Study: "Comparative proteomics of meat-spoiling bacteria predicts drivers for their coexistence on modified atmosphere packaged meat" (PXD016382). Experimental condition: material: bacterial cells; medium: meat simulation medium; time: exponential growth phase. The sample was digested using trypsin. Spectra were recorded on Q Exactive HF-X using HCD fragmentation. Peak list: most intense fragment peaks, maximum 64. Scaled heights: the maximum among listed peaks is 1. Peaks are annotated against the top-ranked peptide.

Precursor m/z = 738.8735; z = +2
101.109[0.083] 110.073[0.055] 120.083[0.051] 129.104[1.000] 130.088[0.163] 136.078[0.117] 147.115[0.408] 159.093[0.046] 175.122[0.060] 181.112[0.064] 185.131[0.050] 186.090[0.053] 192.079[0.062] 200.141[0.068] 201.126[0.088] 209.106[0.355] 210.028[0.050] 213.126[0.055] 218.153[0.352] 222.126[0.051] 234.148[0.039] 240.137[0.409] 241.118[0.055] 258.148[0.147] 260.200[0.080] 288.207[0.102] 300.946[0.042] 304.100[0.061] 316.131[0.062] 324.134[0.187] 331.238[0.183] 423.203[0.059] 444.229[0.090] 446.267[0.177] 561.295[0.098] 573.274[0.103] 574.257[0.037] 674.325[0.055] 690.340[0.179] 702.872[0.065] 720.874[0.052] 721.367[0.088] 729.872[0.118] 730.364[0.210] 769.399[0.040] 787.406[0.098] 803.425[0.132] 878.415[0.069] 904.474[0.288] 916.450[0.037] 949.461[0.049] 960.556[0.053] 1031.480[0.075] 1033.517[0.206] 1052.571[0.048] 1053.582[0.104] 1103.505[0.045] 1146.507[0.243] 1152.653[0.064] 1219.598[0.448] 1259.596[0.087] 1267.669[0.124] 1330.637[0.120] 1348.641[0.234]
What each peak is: 147.115 y1+, 218.153 y2+, 331.238 y3+, 446.267 y4+, 561.295 y5+, 690.340 y6+, 803.425 y7+, 904.474 y8+, 1033.517 y9+, 1219.598 y10+, 1348.641 y11+, 258.148 b2+, 444.229 b3+, 573.274 b4+, 674.325 b5+, 787.406 b6+, 916.450 b7+, 1031.480 b8+, 1146.507 b9+, 1259.596 b10+, 1330.637 b11+, 129.104 y1-H2O+, 130.088 y1-NH3+, 200.141 y2-H2O+, 201.126 y2-NH3+, 240.137 b2-H2O+, 241.118 b2-NH3+, 769.399 b6-H2O+, 101.109 a1+, 729.872 parent-H2O++, 730.364 parent-NH3++, 185.131 IA internal, 316.131 EW internal, 159.093 imm W
Candidate sequences:
1. KEWETIEDDIAK 99%
PTMs: none
Chemical formula: C65H101N15O24
Monoisotopic mass: 1475.7144 Da
Cleavages seen: 11 of 11
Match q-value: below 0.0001